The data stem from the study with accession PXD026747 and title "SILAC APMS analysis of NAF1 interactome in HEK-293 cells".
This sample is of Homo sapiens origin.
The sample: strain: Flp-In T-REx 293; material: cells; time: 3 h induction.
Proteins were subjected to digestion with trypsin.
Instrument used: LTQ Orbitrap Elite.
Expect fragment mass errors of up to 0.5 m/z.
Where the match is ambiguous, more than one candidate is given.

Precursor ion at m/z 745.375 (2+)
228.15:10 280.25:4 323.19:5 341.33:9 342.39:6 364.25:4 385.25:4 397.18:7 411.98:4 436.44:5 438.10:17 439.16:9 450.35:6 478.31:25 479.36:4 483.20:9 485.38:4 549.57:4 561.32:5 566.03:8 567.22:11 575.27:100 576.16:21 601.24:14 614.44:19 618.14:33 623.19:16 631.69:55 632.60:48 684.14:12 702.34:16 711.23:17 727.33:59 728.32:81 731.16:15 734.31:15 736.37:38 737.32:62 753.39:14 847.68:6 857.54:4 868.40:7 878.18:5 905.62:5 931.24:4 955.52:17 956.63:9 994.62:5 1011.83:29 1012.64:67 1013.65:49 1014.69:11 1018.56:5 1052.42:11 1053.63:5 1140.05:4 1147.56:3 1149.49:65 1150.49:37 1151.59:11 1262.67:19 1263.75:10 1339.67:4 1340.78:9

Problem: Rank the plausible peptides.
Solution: NIIHGSDSVESAEK(+4.03)
ID confidence: 99%

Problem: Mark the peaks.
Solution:
* 280.25 = y2+
* 438.10 = y4+
* 567.22 = y5+
* 753.39 = y7+
* 868.40 = y8+
* 955.52 = y9+
* 1012.64 = y10+
* 1149.49 = y11+
* 575.27 = y11++
* 1262.67 = y12+
* 631.69 = y12++
* 228.15 = b2+
* 341.33 = b3+
* 478.31 = b4+
* 737.32 = b7+
* 1052.42 = b10+
* 1339.67 = b13+
* 994.62 = y10-H2O+
* 323.19 = b3-H2O+
* 905.62 = b9-H2O+
* 450.35 = a4+
* 736.37 = parent-H2O++
* 479.36 = b4+ M+1
* 956.63 = y9+ M+1
* 1013.65 = y10+ M+1
* 1150.49 = y11+ M+1
* 1263.75 = y12+ M+1